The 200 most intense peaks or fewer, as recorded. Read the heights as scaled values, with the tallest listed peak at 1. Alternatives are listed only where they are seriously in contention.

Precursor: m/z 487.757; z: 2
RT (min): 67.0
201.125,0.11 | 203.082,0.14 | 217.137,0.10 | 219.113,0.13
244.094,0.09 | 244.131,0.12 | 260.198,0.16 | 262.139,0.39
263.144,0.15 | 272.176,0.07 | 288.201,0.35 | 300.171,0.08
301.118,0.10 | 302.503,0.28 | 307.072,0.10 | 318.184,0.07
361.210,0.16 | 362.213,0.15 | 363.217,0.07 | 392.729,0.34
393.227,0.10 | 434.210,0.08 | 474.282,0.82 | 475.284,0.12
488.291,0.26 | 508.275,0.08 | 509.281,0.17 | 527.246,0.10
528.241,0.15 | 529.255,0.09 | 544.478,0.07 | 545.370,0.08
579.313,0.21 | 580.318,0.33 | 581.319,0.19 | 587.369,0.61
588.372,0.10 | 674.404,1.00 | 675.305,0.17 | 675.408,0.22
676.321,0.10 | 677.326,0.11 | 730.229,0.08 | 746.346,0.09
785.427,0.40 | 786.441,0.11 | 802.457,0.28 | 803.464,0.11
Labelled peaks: [(288.20, "y(2) +IR"), (474.28, "y(3) +W"), (587.37, "y(4) +L"), (674.40, "y(5) +S"), (802.46, "y(6) +Q"), (301.12, "b(3) +GDQ"), (785.43, "y(6)-NH3"), (392.73, "y(6)-H2O^2"), (201.13, "int SL"), (244.09, "int DQ"), (272.18, "int LW-CO"), (300.17, "int LW"), (393.23, "y(6)-H2O^2 M+1"), (475.28, "y(3) M+1"), (588.37, "y(4) M+1"), (675.41, "y(5) M+1"), (803.46, "y(6) M+1")]
Putative IDs:
1) GDQSLWIR 99%
Formula: C43H67N13O13; Matched intensity: 52%; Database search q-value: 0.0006; Protein: Netrin-1 (NTN1, O95631); Residues: 531-538; Neutral mass: 973.499 Da; Residues whose order the peaks leave open: G1-D2, I7-R8

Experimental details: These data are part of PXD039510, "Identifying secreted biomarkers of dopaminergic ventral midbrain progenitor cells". Sample from Homo sapiens. The sample: method: label-free LC-MS/MS, Q Exactive HF-X. The protease used was trypsin. Fragmented by HCD.